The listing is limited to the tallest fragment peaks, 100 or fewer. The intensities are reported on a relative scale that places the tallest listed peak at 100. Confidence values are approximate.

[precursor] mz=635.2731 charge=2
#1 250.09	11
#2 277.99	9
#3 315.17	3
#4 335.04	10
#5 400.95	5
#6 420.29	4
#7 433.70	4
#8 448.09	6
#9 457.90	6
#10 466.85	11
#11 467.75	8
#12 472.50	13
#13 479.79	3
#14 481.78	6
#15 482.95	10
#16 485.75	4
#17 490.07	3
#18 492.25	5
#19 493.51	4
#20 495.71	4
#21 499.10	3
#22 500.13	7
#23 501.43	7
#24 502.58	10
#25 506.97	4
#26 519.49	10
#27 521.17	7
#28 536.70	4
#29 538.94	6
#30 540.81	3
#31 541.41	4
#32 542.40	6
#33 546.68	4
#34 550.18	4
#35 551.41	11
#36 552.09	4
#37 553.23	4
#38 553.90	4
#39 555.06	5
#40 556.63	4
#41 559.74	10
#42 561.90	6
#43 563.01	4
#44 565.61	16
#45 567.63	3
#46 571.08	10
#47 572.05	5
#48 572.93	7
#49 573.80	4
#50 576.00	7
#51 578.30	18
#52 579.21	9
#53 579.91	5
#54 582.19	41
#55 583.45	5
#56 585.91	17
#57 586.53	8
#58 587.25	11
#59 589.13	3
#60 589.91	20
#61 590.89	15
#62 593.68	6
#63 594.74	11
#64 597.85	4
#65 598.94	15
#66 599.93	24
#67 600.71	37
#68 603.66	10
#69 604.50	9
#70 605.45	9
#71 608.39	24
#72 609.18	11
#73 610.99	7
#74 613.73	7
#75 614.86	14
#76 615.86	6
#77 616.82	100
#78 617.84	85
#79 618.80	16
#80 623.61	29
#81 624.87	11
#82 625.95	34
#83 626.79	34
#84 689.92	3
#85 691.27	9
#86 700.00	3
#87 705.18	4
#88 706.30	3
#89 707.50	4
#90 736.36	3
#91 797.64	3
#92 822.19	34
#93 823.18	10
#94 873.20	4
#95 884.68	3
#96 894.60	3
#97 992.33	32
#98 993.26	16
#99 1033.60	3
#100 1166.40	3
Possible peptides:
1. NYGLMDGEENK 95%
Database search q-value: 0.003; Stretches of unproven order: D6-K11
Matched peaks:
| m/z | ion |
|---|---|
| 250.09 | a2 |
| 277.99 | b2 |
| 335.04 | b3 |
| 420.29 | a4 |
| 448.09 | b4 |
| 578.30 | y10^2 |
| 625.95 | precursor-H2O^2 |
| 691.27 | y6 |
| 822.19 | y7 |
| 823.18 | y7 M+1 |
| 992.33 | y9 |
| 993.26 | y9 M+1 |

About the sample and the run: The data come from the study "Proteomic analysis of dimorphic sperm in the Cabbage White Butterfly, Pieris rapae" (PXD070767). Sample species: Pieris rapae rapae. Experimental condition: health: wild-caught adult male. Digestion: trypsin. The instrument was Orbitrap Fusion Lumos, and the fragmentation method was CID. Expect fragment mass errors of up to 0.5 m/z.